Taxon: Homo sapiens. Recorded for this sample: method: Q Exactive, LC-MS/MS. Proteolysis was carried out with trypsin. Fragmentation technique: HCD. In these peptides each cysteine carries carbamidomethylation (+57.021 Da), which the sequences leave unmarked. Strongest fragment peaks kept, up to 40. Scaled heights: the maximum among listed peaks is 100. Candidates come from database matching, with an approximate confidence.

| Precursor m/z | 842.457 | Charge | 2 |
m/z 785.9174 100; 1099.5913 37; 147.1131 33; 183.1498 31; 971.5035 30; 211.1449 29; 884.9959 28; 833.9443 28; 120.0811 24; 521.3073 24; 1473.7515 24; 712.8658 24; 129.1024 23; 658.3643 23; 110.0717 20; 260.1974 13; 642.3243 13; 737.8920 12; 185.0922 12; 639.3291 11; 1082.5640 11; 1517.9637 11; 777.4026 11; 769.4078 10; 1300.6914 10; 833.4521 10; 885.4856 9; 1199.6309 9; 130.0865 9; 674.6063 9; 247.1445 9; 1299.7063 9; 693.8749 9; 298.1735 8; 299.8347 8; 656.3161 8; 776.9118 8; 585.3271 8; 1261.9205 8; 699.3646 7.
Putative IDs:
#1 IPSSTVQEALHNFLK, probability 99%
Formula: C76H122N20O23
Explained intensity: 73%
Bonds covered: 10 of 14
Protein: Regulator of microtubule dynamics protein 2 (RMDN2, Q96LZ7)
Residues: 334-348
Species: Homo sapiens
Residues whose order the peaks leave open: T5-V6, Q7-L10
Identified fragments:
m/z 785.9174 100 y14++; 1099.5913 37 y9; 147.1131 33 y1; 183.1498 31 a2; 971.5035 30 ?; 211.1449 29 b2; 884.9959 28 ?; 833.9443 28 prec-NH3++; 120.0811 24 immonium F; 521.3073 24 y4; 1473.7515 24 ?; 712.8658 24 b13++; 129.1024 23 y1-H2O; 658.3643 23 y5; 110.0717 20 immonium H; 260.1974 13 y2; 642.3243 13 ?; 737.8920 12 ?; 185.0922 12 int. PS; 639.3291 11 b12++; 1082.5640 11 y9-NH3; 1517.9637 11 ?; 777.4026 11 y14-NH3++; 769.4078 10 b14++; 1300.6914 10 ?; 833.4521 10 prec-H2O++; 885.4856 9 ?; 1199.6309 9 ?; 130.0865 9 y1-NH3; 674.6063 9 ?; 247.1445 9 ?; 1299.7063 9 y11; 693.8749 9 y12++; 298.1735 8 b3; 299.8347 8 ?; 656.3161 8 ?; 776.9118 8 y14-H2O++; 585.3271 8 b6; 1261.9205 8 ?; 699.3646 7 ?.